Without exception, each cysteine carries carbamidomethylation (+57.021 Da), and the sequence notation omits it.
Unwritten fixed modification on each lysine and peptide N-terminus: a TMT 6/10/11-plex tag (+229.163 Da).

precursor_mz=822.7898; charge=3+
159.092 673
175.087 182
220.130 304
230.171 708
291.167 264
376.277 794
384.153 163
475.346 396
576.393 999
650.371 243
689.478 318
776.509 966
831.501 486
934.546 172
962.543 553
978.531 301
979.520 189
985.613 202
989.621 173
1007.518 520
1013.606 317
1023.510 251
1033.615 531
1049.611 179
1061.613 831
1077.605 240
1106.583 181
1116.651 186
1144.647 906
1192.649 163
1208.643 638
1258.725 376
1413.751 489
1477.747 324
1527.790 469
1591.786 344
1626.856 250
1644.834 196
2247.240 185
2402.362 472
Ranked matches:
* DKEMVM[Oxidation]PGDNVSITVK, probability 75%
* DKEM[Oxidation]VMPGDNVSITVK, probability 20%
Taxon: Cupriavidus necator | Precursor neutral mass: 2465.348 Da
Fragment ions (top candidate):
ion	m/z
y3	576.393
y5	776.509
y9-NH3	1144.647
b5	1061.613
y1	376.277
whole tag	230.171
b6	1208.643
b4	962.543
a5	1033.615
b9-CH4SO	1413.751
b3	831.501
b10-CH4SO	1527.790
y2	475.346
y10	1258.725
b10	1591.786
b9	1477.747
y4	689.478
b11-CH4SO	1626.856
y7	989.621
a4	934.546
internal-PGDN	384.153

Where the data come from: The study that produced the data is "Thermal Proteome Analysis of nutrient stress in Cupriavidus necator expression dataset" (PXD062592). Biological source: Cupriavidus necator H16. Sample conditions: strain: H16; material: cells. The digestion used trypsin. MS instrument: Q Exactive. The peak lists were processed by MaxQuant, which moves fragments of known charge to their 1+ m/z.